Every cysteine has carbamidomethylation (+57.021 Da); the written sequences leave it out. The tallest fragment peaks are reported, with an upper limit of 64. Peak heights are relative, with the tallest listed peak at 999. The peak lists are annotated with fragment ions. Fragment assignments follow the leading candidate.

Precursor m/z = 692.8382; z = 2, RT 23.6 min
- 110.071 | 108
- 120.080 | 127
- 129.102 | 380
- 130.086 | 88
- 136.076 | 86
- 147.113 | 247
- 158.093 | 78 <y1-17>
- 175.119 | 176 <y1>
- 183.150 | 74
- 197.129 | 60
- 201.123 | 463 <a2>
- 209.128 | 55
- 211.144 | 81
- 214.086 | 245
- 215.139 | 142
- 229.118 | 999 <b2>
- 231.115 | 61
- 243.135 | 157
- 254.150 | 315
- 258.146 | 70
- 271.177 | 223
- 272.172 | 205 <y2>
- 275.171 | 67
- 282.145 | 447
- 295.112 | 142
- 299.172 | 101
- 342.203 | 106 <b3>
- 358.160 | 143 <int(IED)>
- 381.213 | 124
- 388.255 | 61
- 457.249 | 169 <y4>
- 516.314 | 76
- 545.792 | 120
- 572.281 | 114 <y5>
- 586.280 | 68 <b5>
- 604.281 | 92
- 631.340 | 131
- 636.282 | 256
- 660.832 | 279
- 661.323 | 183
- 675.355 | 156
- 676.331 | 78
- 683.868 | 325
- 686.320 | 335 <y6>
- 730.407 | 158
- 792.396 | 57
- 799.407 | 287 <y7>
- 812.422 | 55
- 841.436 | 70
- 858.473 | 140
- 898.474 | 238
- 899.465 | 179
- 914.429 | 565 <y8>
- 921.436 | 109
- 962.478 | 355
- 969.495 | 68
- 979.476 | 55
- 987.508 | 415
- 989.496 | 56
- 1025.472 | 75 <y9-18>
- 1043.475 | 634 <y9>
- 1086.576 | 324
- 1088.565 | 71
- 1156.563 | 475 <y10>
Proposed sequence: VEIEDLNDNAPR
Confidence: 99%
Elemental formula: C57H93N17O23
Mass error: -0.8 ppm
Share of listed intensity explained: 39%
Bond coverage: 9 of 11
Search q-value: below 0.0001
Precursor neutral mass: 1383.662 Da

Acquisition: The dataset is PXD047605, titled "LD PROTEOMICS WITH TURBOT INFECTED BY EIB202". Material from Scophthalmus maximus was analysed. Conditions of this sample: material: liver lipid droplets; time: 48 hours post-injection; treatment: PBS injection (control). Digested with trypsin. Spectra were recorded on Q Exactive HF using HCD fragmentation.